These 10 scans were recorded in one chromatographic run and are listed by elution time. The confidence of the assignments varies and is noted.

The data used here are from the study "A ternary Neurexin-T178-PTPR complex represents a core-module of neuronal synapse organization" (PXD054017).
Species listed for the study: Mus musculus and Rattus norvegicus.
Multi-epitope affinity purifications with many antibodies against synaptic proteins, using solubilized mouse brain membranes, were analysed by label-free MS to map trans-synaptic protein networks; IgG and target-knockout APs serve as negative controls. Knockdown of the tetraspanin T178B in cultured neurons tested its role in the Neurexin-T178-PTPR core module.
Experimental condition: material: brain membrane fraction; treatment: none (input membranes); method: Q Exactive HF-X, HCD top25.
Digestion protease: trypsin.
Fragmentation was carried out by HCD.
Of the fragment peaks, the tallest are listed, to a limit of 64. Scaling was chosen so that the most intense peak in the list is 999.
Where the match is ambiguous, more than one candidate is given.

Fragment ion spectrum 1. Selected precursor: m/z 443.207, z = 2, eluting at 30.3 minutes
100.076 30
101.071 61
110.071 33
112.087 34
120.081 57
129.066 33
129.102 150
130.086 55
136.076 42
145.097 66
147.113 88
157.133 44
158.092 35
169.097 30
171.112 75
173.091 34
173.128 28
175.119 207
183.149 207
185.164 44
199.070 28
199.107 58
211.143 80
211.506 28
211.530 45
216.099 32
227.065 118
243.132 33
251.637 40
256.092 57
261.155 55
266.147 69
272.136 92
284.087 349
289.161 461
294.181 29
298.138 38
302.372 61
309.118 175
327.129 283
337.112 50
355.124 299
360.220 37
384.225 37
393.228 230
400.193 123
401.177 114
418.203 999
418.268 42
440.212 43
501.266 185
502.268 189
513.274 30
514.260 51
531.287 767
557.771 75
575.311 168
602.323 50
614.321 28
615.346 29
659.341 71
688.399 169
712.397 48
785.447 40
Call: [-17.0265]-QDGAIENR 99%
Bond coverage: 6 of 7
Observed mass: 884.399 Da
Labelled peaks:
101.07: Q immonium
112.09: R-NH3 immonium
129.07: internal-GA
158.09: y(1)-NH3
175.12: y(1)
199.07: a(2)
227.07: b(2)
243.13: internal-IE
256.09: a(3)
266.15: y(4)^2+
272.14: y(2)-NH3
284.09: b(3)
289.16: y(2)
327.13: a(4)
337.11: b(4)-H2O
355.12: b(4)
400.19: y(3)-H2O
401.18: y(3)-NH3
418.20: y(3)
513.27: y(4)-H2O
514.26: y(4)-NH3
531.29: y(4)
602.32: y(5)
659.34: y(6)

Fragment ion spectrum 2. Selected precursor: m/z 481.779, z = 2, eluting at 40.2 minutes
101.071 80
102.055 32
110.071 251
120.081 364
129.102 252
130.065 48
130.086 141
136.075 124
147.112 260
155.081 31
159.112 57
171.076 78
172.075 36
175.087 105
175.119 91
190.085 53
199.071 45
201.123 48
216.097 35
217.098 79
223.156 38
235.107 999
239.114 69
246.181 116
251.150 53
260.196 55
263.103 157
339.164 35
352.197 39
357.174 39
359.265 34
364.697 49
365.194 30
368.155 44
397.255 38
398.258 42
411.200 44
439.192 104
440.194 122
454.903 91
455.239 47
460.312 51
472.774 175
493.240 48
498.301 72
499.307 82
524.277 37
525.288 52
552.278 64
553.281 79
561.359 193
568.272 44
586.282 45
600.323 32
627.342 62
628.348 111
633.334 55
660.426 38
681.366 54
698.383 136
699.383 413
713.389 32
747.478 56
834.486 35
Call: QSSVTTIVK 99%
Bond coverage: 8 of 8
Observed mass: 961.543 Da
Labelled peaks:
101.07: a(1)
129.10: y(1)-H2O
130.09: y(1)-NH3
147.11: y(1)
199.07: b(2)-NH3
216.10: b(2)
246.18: y(2)
359.27: y(3)
460.31: y(4)
472.77: precursor-H2O^2+
561.36: y(5)
586.28: b(6)-H2O
660.43: y(6)
834.49: y(8)

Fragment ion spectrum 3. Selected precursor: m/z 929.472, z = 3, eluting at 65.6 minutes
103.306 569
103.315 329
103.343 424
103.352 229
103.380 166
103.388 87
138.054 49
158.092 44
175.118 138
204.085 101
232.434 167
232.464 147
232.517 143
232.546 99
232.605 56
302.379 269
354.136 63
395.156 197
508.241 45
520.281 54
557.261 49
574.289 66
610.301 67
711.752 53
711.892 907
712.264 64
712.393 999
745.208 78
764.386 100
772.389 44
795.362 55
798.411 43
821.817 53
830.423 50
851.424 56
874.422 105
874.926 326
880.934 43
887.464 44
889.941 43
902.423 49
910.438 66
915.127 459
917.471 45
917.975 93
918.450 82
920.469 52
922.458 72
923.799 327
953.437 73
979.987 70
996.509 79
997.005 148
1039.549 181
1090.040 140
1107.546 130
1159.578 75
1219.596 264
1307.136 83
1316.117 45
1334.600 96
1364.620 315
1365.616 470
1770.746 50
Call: [-17.0265]-QAGGGVRGEGTPAAGDGLGRPLGPTPSQSR 90%
Bond coverage: 8 of 29
From protein: Solute carrier family 12 member 2 (Slc12a2, P55012)
Observed mass: 2785.394 Da
Labelled peaks:
158.09: y(1)-NH3
175.12: y(1)
354.14: b(5)
520.28: y(10)^2+
557.26: y(5)-NH3
574.29: y(5)
711.89: y(14)^2+
712.39: y(14)^2+ isotope
772.39: y(7)
795.36: b(9)
874.42: b(20)^2+
917.47: y(19)^2+
917.98: y(19)^2+ isotope
923.80: precursor-NH3^3+
953.44: b(11)
996.51: y(21)^2+
997.01: y(21)^2+ isotope
1039.55: y(10)
1364.62: b(16)
1365.62: b(16) isotope

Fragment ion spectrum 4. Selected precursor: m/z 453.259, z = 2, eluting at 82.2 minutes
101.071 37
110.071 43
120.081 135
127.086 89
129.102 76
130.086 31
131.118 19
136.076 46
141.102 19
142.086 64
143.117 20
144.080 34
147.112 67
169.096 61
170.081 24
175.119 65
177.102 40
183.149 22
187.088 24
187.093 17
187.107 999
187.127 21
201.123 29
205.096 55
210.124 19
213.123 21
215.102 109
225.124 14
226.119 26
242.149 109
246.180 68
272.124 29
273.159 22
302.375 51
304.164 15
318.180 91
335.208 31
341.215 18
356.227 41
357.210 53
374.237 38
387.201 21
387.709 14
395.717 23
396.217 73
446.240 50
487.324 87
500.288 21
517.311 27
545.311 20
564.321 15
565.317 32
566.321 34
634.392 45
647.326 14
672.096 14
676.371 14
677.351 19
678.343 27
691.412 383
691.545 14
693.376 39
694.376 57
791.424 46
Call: DVGFLQVK 99%
Bond coverage: 6 of 7
Observed mass: 904.503 Da
Labelled peaks:
101.07: Q immonium
120.08: F immonium
129.10: y(1)-H2O
130.09: y(1)-NH3
147.11: y(1)
177.10: internal-GF-CO
187.11: a(2)
205.10: internal-GF
215.10: b(2)
242.15: internal-LQ
246.18: y(2)
272.12: b(3)
304.16: internal-VGF
318.18: internal-GFL
341.22: internal-LQV
356.23: y(3)-H2O
357.21: y(3)-NH3
374.24: y(3)
446.24: internal-GFLQ
487.32: y(4)
634.39: y(5)
691.41: y(6)

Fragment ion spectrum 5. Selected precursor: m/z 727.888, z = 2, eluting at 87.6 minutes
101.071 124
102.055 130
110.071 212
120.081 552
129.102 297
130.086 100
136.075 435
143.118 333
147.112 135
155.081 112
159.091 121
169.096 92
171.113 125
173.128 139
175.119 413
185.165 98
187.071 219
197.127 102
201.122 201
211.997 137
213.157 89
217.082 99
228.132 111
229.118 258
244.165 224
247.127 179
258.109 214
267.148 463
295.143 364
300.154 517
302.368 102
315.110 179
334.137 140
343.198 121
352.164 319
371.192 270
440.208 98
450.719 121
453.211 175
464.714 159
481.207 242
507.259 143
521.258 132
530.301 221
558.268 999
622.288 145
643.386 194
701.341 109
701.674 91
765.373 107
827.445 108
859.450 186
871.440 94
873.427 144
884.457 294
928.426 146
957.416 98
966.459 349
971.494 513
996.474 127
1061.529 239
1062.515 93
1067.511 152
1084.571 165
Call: LDAALSGVGLPGC[+57.0215]PK 99%
Bond coverage: 9 of 14
Observed mass: 1453.761 Da
Labelled peaks:
129.10: y(1)-H2O
130.09: y(1)-NH3
147.11: y(1)
201.12: a(2)
229.12: b(2)
244.17: y(2)
258.11: internal-DAA
300.15: b(3)
315.11: internal-PGC[+57.0215]
343.20: a(4)
371.19: b(4)
558.27: y(5)
827.45: y(8)
884.46: y(9)
971.49: y(10)
1084.57: y(11)

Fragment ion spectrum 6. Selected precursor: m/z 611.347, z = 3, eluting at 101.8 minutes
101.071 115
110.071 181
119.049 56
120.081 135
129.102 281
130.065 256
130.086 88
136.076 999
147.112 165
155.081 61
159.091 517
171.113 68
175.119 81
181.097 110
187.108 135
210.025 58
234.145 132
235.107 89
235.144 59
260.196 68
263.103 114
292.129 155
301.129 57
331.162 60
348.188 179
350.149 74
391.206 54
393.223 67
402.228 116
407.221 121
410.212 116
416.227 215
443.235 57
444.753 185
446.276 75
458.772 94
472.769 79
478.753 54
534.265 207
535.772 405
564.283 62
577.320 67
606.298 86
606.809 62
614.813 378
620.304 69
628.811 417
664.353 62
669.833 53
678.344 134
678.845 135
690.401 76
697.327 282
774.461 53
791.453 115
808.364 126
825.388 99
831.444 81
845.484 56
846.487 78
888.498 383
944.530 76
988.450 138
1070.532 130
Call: VKHDHTLIPTIMWLK 99%
Bond coverage: 8 of 14
From protein: Neuronal cell adhesion molecule (Nrcam, Q810U4)
Observed mass: 1831.019 Da
Labelled peaks:
110.07: H immonium
129.10: y(1)-H2O
130.09: y(1)-NH3
147.11: y(1)
159.09: W immonium
260.20: y(2)
407.22: b(7)-H2O^2+
416.23: b(7)^2+
443.24: internal-PTIM
444.75: y(7)^2+
446.28: y(3)
472.77: b(8)^2+
577.32: y(4)
690.40: y(5)
791.45: y(6)
831.44: b(7)
888.50: y(7)
944.53: b(8)
Probably mixed in: GPVHLVHSENWVVYQYWNSK [z=4] - b(2) 155.08, y(2) 234.15, y(3) 348.19, b(4) 391.21, y(4) 534.27, y(5) 697.33, y(6) 825.39, y(7) 988.45, b(10) 1070.53

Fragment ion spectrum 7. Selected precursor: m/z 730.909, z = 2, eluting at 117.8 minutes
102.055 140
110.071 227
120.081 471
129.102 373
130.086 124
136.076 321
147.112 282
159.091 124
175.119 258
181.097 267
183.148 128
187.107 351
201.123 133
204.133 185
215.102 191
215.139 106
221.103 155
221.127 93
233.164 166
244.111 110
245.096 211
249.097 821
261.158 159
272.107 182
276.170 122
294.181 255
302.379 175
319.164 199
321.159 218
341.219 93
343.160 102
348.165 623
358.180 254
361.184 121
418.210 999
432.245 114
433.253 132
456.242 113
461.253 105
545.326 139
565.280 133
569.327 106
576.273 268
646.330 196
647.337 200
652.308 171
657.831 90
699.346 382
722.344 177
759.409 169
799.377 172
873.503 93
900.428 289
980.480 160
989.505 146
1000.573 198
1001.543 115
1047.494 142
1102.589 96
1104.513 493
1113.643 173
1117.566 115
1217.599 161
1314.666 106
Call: [-17.0265]-QHVIDVQILIDGK 50%; else [-17.0265]-QHVIDVQILLDGK 50%
Observed mass: 1459.803 Da
Labelled peaks (first sequence):
110.07: H immonium
129.10: y(1)-H2O
130.09: y(1)-NH3
147.11: y(1)
187.11: y(2)-NH3
204.13: y(2)
221.10: a(2)
249.10: b(2)
319.16: y(3)
341.22: internal-VQI
343.16: internal-DVQ
348.17: b(3)
432.25: y(4)
433.25: a(4)
456.24: internal-IDVQ
461.25: b(4)
545.33: y(5)
576.27: b(5)
1000.57: y(9)
1113.64: y(10)

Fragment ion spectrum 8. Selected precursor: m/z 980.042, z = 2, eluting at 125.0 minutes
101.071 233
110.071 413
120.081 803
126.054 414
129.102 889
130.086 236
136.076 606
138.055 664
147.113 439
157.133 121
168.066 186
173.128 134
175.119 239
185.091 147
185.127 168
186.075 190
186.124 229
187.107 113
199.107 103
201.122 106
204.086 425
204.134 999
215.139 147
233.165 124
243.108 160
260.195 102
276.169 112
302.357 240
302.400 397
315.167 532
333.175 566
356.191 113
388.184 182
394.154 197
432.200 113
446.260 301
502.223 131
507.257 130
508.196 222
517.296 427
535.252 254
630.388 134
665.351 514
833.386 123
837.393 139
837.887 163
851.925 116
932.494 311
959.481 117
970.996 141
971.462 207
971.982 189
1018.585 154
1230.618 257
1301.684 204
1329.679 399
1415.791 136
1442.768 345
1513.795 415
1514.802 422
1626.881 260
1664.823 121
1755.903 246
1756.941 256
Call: [-17.0265]-QLYFLQRPSNVIAIEGK 99%
Bond coverage: 10 of 16
Observed mass: 1958.069 Da
Labelled peaks:
101.07: Q immonium
120.08: F immonium
129.10: y(1)-H2O
130.09: y(1)-NH3
136.08: Y immonium
147.11: y(1)
157.13: internal-IA-CO
185.09: internal-PS
185.13: internal-IA
186.12: y(2)-H2O
187.11: y(2)-NH3
204.13: y(2)
315.17: y(3)-H2O
333.18: y(3)
388.18: b(3)
446.26: y(4)
507.26: a(4)
517.30: y(5)
535.25: b(4)
630.39: y(6)
665.35: b(11)^2+
932.49: b(7)
1230.62: b(10)
1301.68: a(11)
1329.68: b(11)
1442.77: b(12)
1513.80: b(13)
1514.80: b(13) isotope
1626.88: b(14)
1755.90: b(15)

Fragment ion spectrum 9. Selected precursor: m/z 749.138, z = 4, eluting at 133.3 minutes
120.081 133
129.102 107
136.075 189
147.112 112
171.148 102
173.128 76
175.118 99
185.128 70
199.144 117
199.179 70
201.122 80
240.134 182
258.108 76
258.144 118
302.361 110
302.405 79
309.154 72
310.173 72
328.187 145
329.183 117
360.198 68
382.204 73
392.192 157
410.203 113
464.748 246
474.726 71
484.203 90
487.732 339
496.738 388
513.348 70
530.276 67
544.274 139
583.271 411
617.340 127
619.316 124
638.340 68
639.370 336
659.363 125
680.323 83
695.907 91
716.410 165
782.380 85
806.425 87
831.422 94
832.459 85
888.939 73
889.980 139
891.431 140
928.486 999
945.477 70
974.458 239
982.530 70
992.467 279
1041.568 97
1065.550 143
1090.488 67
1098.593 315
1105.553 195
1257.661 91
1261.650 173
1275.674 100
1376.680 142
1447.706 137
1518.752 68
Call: VPEEQPPNTLIGSLAADYGLPDVGHLYK 98%
Bond coverage: 15 of 27
Observed mass: 2992.523 Da
Labelled peaks:
129.10: y(1)-H2O
136.08: Y immonium
147.11: y(1)
173.13: internal-SL-CO
185.13: internal-LA
201.12: internal-SL
240.13: internal-IGS-H2O
258.11: internal-EQ
258.14: internal-IGS
309.15: internal-PPN
310.17: y(2)
329.18: internal-NTL
410.20: internal-PPNT
464.75: y(8)^2+
484.20: internal-PEEQ
583.27: b(5)
617.34: y(5)
619.32: internal-PDVGHL
680.32: b(6)
716.41: y(6)
928.49: y(8)
974.46: b(9)-H2O
992.47: b(9)
1041.57: y(9)
1098.59: y(10)
1105.55: b(10)
1261.65: y(11)
1376.68: y(12)
1447.71: y(13)
1518.75: y(14)
Probably mixed in: VVEMPSTDLPLGTTFWLGQR [z=3] - y(1) 175.12, b(2) 199.14, b(3) 328.19, y(3) 360.20, y(5) 659.36, y(6) 806.43, y(9) 1065.55, y(11) 1275.67

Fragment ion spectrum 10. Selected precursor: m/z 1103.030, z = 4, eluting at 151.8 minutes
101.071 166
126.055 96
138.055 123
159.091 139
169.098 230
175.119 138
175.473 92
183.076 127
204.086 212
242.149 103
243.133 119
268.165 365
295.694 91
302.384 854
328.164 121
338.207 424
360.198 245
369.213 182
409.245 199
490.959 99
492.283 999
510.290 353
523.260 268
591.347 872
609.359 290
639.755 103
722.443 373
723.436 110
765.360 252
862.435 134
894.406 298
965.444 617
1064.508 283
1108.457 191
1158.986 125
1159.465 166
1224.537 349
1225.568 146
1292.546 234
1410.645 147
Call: [-17.0265]-QILATVIYESQLQLELPAVTPEDDGEYWC[+57.0215]VAENQYGQR 90%
Bond coverage: 16 of 37
Observed mass: 4408.091 Da
Labelled peaks:
101.07: Q immonium
159.09: W immonium
169.10: internal-PA
175.12: y(1)
242.15: internal-QL
243.13: internal-LE
268.17: internal-PAV
338.21: b(3)
360.20: y(3)
369.21: internal-PAVT
409.25: b(4)
492.28: b(5)-H2O
510.29: b(5)
523.26: y(4)
591.35: b(6)-H2O
609.36: b(6)
722.44: b(7)
723.44: b(7) isotope
765.36: y(6)
894.41: y(7)
965.44: y(8)
1064.51: y(9)
1108.46: y(18)^2+
1158.99: y(19)^2+
1224.54: y(10)
1292.55: y(22)^2+